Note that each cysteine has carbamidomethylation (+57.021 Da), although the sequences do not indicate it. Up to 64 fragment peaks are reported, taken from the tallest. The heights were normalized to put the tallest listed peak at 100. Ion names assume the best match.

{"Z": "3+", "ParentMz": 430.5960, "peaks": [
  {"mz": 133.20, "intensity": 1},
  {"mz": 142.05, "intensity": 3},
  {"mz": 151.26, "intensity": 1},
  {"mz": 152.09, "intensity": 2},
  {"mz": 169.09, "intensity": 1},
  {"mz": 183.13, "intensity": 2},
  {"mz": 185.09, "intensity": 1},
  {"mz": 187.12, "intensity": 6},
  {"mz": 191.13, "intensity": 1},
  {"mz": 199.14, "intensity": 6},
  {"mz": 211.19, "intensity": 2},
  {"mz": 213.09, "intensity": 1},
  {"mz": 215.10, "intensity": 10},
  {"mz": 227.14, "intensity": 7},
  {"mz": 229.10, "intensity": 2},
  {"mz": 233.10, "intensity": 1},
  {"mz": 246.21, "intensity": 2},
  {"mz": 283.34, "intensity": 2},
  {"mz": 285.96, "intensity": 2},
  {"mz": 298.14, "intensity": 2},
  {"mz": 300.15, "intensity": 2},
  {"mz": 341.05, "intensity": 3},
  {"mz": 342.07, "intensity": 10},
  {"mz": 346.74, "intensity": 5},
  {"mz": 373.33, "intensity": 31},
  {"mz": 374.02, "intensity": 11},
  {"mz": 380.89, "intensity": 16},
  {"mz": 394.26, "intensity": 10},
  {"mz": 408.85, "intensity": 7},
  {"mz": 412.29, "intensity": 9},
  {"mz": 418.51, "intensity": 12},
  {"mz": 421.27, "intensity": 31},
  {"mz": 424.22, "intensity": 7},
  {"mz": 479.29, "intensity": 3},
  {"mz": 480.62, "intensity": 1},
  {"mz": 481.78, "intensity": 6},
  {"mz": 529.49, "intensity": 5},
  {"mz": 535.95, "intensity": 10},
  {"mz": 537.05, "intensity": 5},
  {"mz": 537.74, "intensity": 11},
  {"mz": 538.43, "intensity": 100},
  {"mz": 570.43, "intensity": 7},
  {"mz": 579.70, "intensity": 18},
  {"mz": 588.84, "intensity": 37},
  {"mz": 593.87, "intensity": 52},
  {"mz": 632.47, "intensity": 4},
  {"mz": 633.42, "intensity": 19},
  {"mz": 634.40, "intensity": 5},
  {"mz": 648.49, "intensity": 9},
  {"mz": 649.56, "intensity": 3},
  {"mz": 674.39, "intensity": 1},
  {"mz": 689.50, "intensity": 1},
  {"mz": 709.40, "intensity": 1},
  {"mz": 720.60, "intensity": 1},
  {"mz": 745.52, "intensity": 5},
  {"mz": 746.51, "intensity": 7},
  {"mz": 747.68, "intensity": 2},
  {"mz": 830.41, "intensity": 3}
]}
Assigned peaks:
285.96: y5++
342.07: y6++ +I
830.41: y7 +F
481.78: y8++ +K(+4.03)
538.43: y9++ +L
588.84: y10++ +T
215.10: b2 +LT
187.12: a2
300.15: a3
Putative peptide: LTLK(+4.03)FICTTGK(+4.03) 99%
Share of listed intensity explained: 33%
Cleavages seen: 6 of 10
From protein: Green fluorescent protein (GFP, P42212)
Protein positions: 42-52
Protein's organism: Aequorea victoria
Residues whose order the peaks leave open: C7-K11

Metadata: Material from Homo sapiens was analysed. Sample details: strain: Flp-In T-REx 293; material: cells; time: 3 h induction. Digested with trypsin. Instrument of acquisition: LTQ Orbitrap Elite. Fragment masses are of low resolution, good to about 0.5 m/z.